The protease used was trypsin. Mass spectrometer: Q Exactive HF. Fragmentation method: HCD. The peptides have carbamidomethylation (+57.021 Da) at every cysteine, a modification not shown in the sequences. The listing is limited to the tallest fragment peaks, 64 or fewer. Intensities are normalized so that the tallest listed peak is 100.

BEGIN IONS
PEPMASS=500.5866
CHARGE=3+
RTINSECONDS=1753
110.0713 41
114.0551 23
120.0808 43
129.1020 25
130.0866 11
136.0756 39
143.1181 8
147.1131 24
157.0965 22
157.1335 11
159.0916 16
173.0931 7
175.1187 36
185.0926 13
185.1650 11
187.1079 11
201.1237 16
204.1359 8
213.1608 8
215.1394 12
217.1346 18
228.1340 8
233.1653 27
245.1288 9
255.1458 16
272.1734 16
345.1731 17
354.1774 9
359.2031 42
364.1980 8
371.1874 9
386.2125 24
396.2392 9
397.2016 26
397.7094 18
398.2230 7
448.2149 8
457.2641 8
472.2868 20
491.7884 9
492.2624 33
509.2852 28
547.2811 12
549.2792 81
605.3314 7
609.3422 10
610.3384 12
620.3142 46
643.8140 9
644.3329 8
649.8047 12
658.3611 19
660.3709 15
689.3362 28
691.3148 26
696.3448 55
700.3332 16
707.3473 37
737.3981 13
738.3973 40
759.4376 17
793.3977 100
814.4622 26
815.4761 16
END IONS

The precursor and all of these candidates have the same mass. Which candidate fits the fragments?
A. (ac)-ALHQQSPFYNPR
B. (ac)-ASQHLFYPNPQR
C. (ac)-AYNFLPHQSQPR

(ac)-ALHQQSPFYNPR, choice A. Compare the matched b and y ions: 13 for A, 2 for B and 3 for C.

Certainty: 99%
Peak identities: y(1) = 175.1187, y(2) = 272.1734, y(3) = 386.2125, y(4) = 549.2792, y(5) = 696.3448, y(6) = 793.3977, y(6)++ = 397.2016, b(1) = 114.0551, b(3) = 364.1980, b(4) = 492.2624, b(5) = 620.3142, b(6) = 707.3473, b(6)++ = 354.1774, y(2)-NH3 = 255.1458, b(6)-H2O = 689.3362, b(6)-H2O++ = 345.1731, internal SP-CO = 157.0965, internal SP = 185.0926, internal PF-CO = 217.1346, internal PF = 245.1288, imm H = 110.0713, imm F = 120.0808, imm Y = 136.0756